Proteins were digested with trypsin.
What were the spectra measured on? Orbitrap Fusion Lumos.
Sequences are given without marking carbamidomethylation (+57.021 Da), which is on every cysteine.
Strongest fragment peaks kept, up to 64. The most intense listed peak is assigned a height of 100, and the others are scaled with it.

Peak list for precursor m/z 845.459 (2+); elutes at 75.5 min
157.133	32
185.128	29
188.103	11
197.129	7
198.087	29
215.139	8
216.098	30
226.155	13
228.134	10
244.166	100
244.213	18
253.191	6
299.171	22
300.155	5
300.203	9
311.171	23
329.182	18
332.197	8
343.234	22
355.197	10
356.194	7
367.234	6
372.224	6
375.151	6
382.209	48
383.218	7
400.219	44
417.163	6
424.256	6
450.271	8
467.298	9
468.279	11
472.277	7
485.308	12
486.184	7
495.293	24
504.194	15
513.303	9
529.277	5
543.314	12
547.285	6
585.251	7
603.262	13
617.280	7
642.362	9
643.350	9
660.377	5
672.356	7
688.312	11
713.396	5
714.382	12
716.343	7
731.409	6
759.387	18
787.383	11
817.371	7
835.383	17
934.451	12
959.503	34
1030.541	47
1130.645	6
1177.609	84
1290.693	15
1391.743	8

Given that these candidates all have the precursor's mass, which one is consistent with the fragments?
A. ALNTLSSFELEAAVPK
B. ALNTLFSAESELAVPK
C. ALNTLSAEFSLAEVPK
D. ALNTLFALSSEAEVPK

Candidate D, ALNTLFALSSEAEVPK. Match counts for b and y ions: 10 for A, 11 for B, 11 for C and 17 for D.

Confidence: 0.99
Ion assignments: 244.166 = y2, 343.234 = y3, 472.277 = y4, 543.314 = y5, 672.356 = y6, 759.387 = y7, 959.503 = y9, 1030.541 = y10, 1177.609 = y11, 1290.693 = y12, 1391.743 = y13, 185.128 = b2, 299.171 = b3, 400.219 = b4, 513.303 = b5, 660.377 = b6, 731.409 = b7, 226.155 = y2-H2O, 382.209 = b4-H2O, 495.293 = b5-H2O, 642.362 = b6-H2O, 643.350 = b6-NH3, 713.396 = b7-H2O, 714.382 = b7-NH3, 157.133 = a2, 372.224 = a4, 485.308 = a5, 188.103 = internal NT-CO, 197.129 = internal VP, 198.087 = internal NT-H2O, 215.139 = internal TL, 216.098 = internal NT, 228.134 = internal LN, 300.155 = internal AEV, 311.171 = internal LNT-H2O, 329.182 = internal LNT, 332.197 = internal LFA, 375.151 = internal SSEA, 417.163 = internal SEAE